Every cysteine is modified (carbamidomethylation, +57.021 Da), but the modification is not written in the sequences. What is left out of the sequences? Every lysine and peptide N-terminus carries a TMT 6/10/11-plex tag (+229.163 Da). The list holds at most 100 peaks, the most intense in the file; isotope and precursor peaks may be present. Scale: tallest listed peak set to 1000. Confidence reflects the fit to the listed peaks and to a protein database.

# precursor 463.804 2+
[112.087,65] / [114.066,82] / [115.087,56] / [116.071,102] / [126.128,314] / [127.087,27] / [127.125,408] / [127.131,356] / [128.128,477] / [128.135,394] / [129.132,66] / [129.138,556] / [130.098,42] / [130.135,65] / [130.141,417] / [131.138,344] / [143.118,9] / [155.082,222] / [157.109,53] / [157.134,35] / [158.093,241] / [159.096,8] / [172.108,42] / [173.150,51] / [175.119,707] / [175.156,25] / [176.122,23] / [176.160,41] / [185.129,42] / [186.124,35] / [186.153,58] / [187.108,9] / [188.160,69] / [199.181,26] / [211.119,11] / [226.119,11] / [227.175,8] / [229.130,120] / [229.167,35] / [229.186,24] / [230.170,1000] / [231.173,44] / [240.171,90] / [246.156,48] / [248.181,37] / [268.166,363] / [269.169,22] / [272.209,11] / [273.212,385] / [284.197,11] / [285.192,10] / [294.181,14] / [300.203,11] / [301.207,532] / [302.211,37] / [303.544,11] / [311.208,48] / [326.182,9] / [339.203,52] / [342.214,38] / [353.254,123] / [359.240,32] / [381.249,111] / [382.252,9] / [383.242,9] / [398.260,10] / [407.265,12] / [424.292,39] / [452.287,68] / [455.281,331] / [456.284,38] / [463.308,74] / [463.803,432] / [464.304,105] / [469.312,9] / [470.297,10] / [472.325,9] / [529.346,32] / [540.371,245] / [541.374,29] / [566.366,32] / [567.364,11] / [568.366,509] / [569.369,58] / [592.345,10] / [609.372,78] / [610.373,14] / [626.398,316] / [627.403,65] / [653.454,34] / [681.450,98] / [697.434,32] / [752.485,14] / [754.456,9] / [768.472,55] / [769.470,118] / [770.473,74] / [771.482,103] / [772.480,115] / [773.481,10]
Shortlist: {"APGIIAR": "moderate", "APGLLAR": "very weak"}
I/L variants: identical fragment masses.
Peak identities for the first candidate: Imm-R-17 (112.09); reporter (126.13); internal PG-28 (127.09); reporter (127.13); reporter (127.13); reporter (128.13); reporter (128.14); reporter (129.13); reporter (129.14); reporter (130.14); reporter (130.14); reporter (131.14); internal PG (155.08); y1-18 (157.11); internal IA-28 (157.13); y1-17 (158.09); y1-17 13C (159.10); y1 (175.12); y1 13C (176.12); internal IA (185.13); internal II-28 (199.18); internal II (227.18); y2-17 (229.13); cleaved tag (230.17); cleaved tag 13C (231.17); y2 (246.16); internal PGI (268.17); internal PGI 13C (269.17); a1 (273.21); internal GII (284.20); b1 (301.21); b1 13C (302.21); y3-17 (342.21); y3 (359.24); internal PGII (381.25); internal PGII 13C (382.25); b2 (398.26); internal PGIIA (452.29); b3 (455.28); b3 13C (456.28); p^2+ (463.80); p^2+ 13C (464.30); y4 (472.33); y5 (529.35); a4 (540.37); a4 13C (541.37); b4 (568.37); b4 13C (569.37); y6-17 (609.37); y6-17 13C (610.37); y6 (626.40); y6 13C (627.40); a5 (653.45); b5 (681.45); b6 (752.49)

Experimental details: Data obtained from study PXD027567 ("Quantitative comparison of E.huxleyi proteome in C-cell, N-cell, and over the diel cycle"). The sample under study is from Emiliania huxleyi. Protease for the digest: trypsin. Recorded with HCD fragmentation (instrument: Q Exactive HF).